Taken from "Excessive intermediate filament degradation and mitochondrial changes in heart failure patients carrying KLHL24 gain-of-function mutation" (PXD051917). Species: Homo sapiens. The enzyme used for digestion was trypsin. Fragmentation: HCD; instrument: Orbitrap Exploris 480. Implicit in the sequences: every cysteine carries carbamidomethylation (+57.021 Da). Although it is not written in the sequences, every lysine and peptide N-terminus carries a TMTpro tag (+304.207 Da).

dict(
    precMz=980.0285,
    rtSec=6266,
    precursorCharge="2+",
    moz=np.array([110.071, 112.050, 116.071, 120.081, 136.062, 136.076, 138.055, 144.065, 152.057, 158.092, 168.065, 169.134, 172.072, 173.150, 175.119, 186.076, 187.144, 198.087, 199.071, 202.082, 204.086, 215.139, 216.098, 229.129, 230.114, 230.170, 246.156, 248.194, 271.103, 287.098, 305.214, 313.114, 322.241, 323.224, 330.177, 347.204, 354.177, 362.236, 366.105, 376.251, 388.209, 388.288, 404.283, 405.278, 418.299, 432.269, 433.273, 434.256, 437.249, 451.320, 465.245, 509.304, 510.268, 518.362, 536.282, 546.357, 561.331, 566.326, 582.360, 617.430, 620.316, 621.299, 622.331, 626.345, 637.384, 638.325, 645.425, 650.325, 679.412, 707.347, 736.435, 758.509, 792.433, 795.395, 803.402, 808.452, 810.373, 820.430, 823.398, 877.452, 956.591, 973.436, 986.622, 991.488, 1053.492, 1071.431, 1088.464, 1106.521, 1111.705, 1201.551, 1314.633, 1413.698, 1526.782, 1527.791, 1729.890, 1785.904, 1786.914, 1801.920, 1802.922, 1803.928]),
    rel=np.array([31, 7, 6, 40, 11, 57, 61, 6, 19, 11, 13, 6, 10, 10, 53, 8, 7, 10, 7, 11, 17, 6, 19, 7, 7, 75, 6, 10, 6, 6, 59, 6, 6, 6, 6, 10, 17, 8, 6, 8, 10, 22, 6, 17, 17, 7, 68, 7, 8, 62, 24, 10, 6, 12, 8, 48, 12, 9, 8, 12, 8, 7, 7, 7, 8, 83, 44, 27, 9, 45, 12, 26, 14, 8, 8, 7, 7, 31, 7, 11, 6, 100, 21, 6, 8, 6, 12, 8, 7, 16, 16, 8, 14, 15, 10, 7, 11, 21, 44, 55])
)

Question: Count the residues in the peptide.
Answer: Residues: 14.

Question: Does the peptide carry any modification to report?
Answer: Modifications to report: none.

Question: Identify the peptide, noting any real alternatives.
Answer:
  QLVLIDYGDQYTAR	almost certain

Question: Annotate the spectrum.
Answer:
imm(Y): 136.076
y1-NH3: 158.092
y1: 175.119
y2-NH3: 229.129
y2: 246.156
cleaved tag: 305.214
y3-NH3: 330.177
y3: 347.204
a1: 405.278
b1: 433.273
y4: 510.268
a2: 518.362
b2: 546.357
a3: 617.430
y5-H2O: 620.316
y5-NH3: 621.299
y5: 638.325
b3: 645.425
y12 2+: 707.347
b4: 758.509
y7: 810.373
y8: 973.436
b6: 986.622
y9-NH3: 1071.431
y9: 1088.464
y10: 1201.551
y11: 1314.633
y12: 1413.698
y13: 1526.782
y13 iso1: 1527.791

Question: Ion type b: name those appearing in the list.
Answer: b1, b2, b3, b4 and b6.

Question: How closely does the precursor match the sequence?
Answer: Computed m/z 980.0290, giving -0.5 ppm error.

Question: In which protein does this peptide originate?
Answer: Nucleoside diphosphate kinase homolog 7 (NME7, Q9Y5B8), residues 72 to 85.